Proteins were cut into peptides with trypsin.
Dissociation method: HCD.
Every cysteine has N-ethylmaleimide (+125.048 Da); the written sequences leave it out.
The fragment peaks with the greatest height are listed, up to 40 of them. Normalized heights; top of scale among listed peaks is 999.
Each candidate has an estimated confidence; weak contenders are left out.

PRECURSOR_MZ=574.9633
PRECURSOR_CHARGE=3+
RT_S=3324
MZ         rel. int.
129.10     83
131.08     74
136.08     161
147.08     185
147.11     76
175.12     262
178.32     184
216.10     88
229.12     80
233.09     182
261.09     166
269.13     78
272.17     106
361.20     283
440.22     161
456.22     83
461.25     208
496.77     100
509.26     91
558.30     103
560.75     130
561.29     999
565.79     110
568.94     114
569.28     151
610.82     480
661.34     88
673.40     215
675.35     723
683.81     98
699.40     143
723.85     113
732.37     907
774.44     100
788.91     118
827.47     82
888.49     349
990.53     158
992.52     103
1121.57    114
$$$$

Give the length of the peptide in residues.
15 amino acid residues.

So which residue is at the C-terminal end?
A, alanine.

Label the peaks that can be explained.
m/z 561.29: b9^2+
m/z 732.37: b12^2+
m/z 675.35: b11^2+
m/z 610.82: b10^2+
m/z 147.08: y2
m/z 440.22: b7^2+
m/z 788.91: b13^2+
m/z 1121.57: b9
m/z 723.85: b12-NH3^2+
m/z 496.77: b8^2+
m/z 509.26: b4
m/z 216.10: SQ internal
m/z 229.12: EV internal

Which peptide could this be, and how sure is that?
{"RSQHQLELEVENLGA": "99%"}